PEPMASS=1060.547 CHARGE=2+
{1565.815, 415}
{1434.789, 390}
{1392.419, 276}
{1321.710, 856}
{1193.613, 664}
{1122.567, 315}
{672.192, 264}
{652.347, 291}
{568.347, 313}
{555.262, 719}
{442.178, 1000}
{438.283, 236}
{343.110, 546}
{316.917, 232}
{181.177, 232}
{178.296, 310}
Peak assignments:
y5 652.347
y9 1122.567
y10 1193.613
y11 1321.710
y12 1434.789
y13 1565.815
b3 343.110
b4 442.178
b5 555.262
Call: [Gln->pyro-Glu]-QAC[Carbamidomethyl]VLMIKALELDSNLYR, very likely, 90%
Modifications: cyclisation to pyroglutamate on the N-terminus and carbamidomethylation on C3; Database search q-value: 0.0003; Neutral mass: 2119.079 Da

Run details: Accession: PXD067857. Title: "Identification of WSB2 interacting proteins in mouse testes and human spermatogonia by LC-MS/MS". Species in the dataset: Homo sapiens and Mus musculus. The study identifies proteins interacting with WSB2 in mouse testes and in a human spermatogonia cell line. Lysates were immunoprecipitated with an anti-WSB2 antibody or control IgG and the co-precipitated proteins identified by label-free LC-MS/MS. Anti-WSB2 or IgG immunoprecipitation with Protein A Dynabeads, SDS elution, SDS-PAGE, in-gel reduction, alkylation and trypsin digestion, C18 StageTip cleanup; Orbitrap Fusion Lumos HCD, label-free quantification. Sample details: material: testis lysate; treatment: anti-WSB2 pull-down. For digestion, trypsin was used. The peptides were measured on Orbitrap Fusion Lumos. The software merged each recognised isotope cluster into one peak at charge 1.